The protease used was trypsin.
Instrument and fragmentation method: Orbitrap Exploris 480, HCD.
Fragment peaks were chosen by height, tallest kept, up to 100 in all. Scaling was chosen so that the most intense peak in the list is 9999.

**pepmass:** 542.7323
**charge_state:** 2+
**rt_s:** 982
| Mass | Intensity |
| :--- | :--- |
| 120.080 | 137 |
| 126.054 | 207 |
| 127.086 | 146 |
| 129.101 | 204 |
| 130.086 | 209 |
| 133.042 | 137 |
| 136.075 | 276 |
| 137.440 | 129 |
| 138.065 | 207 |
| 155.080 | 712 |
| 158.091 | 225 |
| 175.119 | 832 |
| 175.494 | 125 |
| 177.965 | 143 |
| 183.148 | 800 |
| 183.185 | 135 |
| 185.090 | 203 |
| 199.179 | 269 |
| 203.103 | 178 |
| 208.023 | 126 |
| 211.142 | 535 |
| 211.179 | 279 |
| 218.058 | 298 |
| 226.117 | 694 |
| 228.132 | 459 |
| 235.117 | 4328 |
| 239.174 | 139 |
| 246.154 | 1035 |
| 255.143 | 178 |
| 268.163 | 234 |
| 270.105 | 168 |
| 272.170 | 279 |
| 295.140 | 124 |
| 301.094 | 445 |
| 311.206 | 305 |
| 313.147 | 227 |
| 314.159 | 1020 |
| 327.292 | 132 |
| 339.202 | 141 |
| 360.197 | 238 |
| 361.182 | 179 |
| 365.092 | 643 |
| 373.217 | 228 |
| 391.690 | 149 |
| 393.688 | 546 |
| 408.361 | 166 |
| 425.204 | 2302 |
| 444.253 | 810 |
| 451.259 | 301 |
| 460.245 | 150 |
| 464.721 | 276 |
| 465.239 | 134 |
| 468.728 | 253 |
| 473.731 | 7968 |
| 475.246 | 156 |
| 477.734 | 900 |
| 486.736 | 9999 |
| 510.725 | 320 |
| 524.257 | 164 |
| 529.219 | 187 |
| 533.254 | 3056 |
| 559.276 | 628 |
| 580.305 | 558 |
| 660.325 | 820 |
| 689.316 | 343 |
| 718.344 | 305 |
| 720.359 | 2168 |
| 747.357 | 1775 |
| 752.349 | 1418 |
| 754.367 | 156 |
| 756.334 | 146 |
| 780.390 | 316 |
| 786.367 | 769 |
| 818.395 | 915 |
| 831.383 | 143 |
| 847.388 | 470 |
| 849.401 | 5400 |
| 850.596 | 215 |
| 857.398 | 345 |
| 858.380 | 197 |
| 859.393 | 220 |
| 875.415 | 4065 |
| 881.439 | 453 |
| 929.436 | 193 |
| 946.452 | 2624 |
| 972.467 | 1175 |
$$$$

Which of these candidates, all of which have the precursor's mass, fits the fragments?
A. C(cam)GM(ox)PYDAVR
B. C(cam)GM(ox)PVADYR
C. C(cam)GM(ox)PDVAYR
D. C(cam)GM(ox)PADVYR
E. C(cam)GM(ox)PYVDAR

(E)
How many b and y ions match? 5 for A, 4 for B, 4 for C, 4 for D and 7 for E.

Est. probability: 99%
Explained peaks:
y1+	175.119
y2+	246.154
y3+	361.182
y4+	460.245
y6+	720.359
b2+	218.058
b3+	365.092
y1-NH3+	158.091
y7-H2O+	849.401
y7-H2O++	425.204
b3-CH4SO+	301.094
a1+	133.042
parent-CH4SO++	510.725
immonium Y	136.075
Likely co-fragmented peptide: HPPGDEIYR/2 at m/z 542.26, with b2+ 235.117, y3+ 451.259, y4+ 580.305, y6+ 752.349, y8+ 946.452